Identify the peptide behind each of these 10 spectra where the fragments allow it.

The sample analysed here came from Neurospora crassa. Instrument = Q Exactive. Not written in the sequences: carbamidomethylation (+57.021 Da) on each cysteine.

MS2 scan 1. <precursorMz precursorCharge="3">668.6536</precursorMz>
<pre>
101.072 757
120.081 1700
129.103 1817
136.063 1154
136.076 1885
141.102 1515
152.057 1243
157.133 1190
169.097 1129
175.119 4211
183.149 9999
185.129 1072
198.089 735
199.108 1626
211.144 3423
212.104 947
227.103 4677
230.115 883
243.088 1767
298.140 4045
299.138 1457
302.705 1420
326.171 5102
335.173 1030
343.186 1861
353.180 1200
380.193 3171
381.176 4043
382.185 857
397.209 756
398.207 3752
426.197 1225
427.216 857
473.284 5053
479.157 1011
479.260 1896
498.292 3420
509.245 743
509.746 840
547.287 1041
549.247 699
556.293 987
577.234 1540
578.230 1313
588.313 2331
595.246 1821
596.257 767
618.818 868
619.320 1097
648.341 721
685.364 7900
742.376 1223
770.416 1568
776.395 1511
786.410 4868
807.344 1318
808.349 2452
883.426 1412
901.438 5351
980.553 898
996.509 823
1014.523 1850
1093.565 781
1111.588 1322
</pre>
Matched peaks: none
Suggested sequence: unassigned

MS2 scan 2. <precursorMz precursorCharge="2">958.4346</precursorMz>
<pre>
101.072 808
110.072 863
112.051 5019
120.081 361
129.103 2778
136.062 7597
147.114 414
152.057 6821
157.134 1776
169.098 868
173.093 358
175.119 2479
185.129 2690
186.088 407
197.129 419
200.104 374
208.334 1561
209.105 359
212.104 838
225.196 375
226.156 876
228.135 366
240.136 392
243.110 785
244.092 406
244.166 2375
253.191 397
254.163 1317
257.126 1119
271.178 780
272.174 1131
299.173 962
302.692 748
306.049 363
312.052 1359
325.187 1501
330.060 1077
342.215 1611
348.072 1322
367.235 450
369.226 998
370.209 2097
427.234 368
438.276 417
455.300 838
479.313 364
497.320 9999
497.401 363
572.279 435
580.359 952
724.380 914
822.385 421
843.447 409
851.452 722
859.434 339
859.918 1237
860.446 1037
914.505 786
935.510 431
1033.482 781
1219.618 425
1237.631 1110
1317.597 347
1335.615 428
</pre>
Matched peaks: none
Suggested sequence: none found

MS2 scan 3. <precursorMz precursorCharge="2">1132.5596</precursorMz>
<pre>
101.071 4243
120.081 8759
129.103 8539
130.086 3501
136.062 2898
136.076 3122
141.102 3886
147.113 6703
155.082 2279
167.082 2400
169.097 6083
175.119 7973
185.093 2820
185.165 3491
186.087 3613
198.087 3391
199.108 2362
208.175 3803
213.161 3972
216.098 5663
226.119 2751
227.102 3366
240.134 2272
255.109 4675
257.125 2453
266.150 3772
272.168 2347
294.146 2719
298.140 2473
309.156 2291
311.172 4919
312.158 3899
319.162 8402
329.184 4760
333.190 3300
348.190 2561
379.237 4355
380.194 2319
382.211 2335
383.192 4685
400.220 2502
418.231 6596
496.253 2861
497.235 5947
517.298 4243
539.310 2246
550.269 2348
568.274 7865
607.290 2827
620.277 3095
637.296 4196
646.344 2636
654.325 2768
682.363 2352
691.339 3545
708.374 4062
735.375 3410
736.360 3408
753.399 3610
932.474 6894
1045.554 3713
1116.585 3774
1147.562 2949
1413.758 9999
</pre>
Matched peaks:
y1	147.113
y3	319.162
y4	418.231
y5	517.298
y6	646.344
y9	932.474
y10	1045.554
y11	1116.585
y14	1413.758
b2	216.098
b3	329.184
b4	400.220
y1-H2O	129.103
y1-NH3	130.086
b2-H2O	198.087
b3-H2O	311.172
b3-NH3	312.158
b4-H2O	382.211
b4-NH3	383.192
b5-H2O	496.253
b5-NH3	497.235
b6-NH3	568.274
b7-H3PO4	654.325
b8-H3PO4	753.399
a1	101.071
int. PS-H2O	167.082
int. PS	185.093
int. AN	186.087
int. ANA	257.125
Suggested sequence: QSLANAS(ph)VPSLALGTQEVVGDK
P(correct): 0.98
Modifications: phosphorylation on S7; Error: -2.2 ppm

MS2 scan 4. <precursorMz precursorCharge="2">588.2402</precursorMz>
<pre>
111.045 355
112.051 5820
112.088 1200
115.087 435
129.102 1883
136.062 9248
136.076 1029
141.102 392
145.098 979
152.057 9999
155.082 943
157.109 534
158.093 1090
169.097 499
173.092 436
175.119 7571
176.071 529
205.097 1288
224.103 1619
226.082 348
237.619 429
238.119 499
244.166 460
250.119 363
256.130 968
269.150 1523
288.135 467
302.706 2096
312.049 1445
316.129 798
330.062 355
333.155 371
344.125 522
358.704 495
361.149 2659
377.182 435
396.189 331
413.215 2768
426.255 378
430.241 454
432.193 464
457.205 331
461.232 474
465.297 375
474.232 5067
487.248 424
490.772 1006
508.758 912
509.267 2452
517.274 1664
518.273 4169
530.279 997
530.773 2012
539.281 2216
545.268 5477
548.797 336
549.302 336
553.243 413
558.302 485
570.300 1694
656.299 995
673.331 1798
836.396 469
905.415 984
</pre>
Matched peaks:
y1	175.119
y3	377.182
y4	474.232
y5	545.268
y6	673.331
y7	836.396
b2	173.092
y1-H2O	157.109
y1-NH3	158.093
y4-NH3	457.205
y6-NH3	656.299
y8-H3PO4	905.415
b2-H2O	155.082
a2	145.098
int. APS-H2O	238.119
int. APS	256.130
Imm-R-NH3	112.088
Imm-Y	136.076
Suggested sequence: ATS(ph)YQAPSDR
P(correct): 0.95
Lower-ranked matches: AT(ph)SYQAPSDR - 0.05
Modifications: phosphorylation on S3; Error: +0.2 ppm

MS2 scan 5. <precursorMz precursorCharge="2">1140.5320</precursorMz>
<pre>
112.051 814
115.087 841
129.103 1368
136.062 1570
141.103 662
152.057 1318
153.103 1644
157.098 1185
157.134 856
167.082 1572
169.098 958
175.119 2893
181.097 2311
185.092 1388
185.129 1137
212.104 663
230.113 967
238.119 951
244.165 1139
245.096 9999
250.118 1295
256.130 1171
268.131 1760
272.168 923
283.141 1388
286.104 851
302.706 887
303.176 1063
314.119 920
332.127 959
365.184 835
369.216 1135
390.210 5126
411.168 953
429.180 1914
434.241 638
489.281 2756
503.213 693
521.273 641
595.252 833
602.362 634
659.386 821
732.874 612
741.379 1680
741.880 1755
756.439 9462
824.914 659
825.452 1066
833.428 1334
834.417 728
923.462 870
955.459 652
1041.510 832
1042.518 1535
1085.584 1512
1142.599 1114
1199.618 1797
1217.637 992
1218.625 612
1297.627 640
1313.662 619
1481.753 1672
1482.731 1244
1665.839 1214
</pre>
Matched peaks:
y1	175.119
y2	303.176
y3	390.210
y4	489.281
y5	602.362
y6	659.386
y7	756.439
y8	923.462
y12	1297.627
b2	185.129
b3	272.168
b4	369.216
y8-H3PO4	825.452
y10-H3PO4	1085.584
y11-H3PO4	1142.599
y12-H3PO4	1199.618
y13-H3PO4	1313.662
y15-H3PO4	1481.753
y15-H3PO4^2	741.379
y17-H3PO4	1665.839
y17-H3PO4^2	833.428
y19-H3PO4^2	955.459
a2	157.134
a3	244.165
int. PA-CO	141.103
int. SP-CO	157.098
int. SP-H2O	167.082
int. PA	169.098
int. SP	185.092
int. GGP	212.104
int. SPA-H2O	238.119
int. PM(ox)	245.096
int. SPA	256.130
int. PAN	283.141
int. SPM(ox)-H2O	314.119
int. SPM(ox)	332.127
int. SPM(ox)P	429.180
y15-H3PO4^2 M+1	741.880
Suggested sequence: AISPM(ox)PSPANGGPYS(ph)PGLVSQR picked at isotope +1
P(correct): 0.99
Modifications: oxidation on M5 and phosphorylation on S15

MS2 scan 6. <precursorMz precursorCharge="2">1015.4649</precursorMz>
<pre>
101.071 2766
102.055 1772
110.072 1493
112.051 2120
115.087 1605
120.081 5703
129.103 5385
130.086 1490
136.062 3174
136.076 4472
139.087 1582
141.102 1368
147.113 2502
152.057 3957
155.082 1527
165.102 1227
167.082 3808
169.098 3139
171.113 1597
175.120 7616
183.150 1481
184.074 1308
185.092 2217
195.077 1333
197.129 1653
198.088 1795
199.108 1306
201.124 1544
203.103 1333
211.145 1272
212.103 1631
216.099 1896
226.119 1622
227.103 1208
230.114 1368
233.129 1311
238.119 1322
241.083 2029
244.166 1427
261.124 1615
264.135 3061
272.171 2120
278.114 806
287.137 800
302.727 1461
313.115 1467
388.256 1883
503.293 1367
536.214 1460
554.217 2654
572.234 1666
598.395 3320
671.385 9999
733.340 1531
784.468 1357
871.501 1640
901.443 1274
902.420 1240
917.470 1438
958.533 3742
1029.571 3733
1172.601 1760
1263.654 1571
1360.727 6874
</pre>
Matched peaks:
y1	175.120
y4	503.293
y6	671.385
y7	784.468
y8	871.501
y9	958.533
y10	1029.571
y13	1360.727
b2	203.103
b2-H2O	185.092
b6-H3PO4	572.234
int. ASQ	287.137
Imm-Q	101.071
Imm-F	120.081
Suggested sequence: TTGDS(ph)QPSFASSLPASQLR
P(correct): 0.80
Lower-ranked matches: T(ph)TGDSQPSFASSLPASQLR - 0.10; TT(ph)GDSQPSFASSLPASQLR - 0.10

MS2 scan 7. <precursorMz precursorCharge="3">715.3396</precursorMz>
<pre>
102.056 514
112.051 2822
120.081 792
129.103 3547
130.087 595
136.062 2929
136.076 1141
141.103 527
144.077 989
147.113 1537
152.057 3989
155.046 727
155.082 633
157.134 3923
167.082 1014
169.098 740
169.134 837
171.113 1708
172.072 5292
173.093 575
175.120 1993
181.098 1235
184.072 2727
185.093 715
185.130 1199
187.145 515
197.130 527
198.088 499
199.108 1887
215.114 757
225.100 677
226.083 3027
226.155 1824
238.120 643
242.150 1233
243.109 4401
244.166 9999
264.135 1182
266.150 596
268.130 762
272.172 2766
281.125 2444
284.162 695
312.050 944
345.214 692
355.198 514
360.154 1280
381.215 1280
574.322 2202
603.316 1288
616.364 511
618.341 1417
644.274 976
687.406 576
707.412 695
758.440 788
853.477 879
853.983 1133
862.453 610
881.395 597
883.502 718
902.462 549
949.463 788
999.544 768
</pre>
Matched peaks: none
Suggested sequence: no confident match

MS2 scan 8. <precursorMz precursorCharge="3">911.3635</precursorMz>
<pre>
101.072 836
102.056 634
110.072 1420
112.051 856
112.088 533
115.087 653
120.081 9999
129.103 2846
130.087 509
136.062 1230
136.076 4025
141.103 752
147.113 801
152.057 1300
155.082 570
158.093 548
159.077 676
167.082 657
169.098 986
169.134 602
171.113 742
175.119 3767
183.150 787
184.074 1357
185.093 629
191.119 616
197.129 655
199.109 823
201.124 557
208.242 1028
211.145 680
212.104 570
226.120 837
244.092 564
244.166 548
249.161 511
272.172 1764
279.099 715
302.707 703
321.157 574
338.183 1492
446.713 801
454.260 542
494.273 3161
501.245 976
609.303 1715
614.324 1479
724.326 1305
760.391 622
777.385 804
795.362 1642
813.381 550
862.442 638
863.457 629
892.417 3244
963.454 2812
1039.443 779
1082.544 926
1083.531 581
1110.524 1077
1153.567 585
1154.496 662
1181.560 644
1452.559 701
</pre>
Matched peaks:
y1	175.119
y2	338.183
y4	494.273
y5	609.303
y6	724.326
y7	795.362
y9	1039.443
b3^2	158.093
b5	501.245
b6	614.324
b7	777.385
b8	892.417
b8^2	446.713
b9	963.454
b10	1110.524
b11	1181.560
y2-NH3	321.157
y14-H3PO4	1452.559
a11	1153.567
int. GGE	244.092
int. YD	279.099
Imm-E	102.056
Imm-R-NH3	112.088
Imm-F	120.081
Imm-Y	136.076
Suggested sequence: TRGGELYDAFAGGS(ph)DDEDADDGVYR picked at isotope +1
P(correct): 0.99
Modifications: phosphorylation on S14

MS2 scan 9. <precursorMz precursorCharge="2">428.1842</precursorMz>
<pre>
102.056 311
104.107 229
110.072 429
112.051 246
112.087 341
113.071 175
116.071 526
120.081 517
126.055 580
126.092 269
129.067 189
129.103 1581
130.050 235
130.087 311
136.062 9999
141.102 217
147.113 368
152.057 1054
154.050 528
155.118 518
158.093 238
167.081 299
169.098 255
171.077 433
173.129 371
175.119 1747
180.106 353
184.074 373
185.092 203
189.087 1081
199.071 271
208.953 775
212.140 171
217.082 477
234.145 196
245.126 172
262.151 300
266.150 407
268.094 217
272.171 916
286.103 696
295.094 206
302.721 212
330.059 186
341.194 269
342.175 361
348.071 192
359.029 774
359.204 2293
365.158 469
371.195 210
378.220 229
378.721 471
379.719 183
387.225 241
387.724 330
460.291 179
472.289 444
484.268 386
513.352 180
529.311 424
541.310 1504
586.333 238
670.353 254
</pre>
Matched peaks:
y1	175.119
y2	272.171
y3	359.204
y4	472.289
b2	217.082
y1-NH3	158.093
y3-H2O	341.194
y3-NH3	342.175
y5-H3PO4	541.310
b2-H2O	199.071
b3-H3PO4	286.103
a1	102.056
a2	189.087
Imm-R-NH3	112.087
Suggested sequence: ESS(ph)ISPR
P(correct): 0.95
Modifications: phosphorylation on S3; Error: +0.4 ppm

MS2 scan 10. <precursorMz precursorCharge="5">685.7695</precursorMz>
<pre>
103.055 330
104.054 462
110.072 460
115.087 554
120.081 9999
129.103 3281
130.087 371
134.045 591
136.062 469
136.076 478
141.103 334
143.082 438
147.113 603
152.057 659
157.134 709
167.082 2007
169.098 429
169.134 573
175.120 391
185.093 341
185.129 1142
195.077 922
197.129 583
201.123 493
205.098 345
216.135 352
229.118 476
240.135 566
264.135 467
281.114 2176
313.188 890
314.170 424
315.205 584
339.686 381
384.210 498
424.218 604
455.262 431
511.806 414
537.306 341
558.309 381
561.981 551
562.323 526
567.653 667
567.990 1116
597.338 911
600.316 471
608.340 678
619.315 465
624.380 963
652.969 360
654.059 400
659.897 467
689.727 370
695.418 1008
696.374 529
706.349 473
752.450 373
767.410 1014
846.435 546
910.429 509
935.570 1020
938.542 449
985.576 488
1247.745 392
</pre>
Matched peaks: none
Suggested sequence: unknown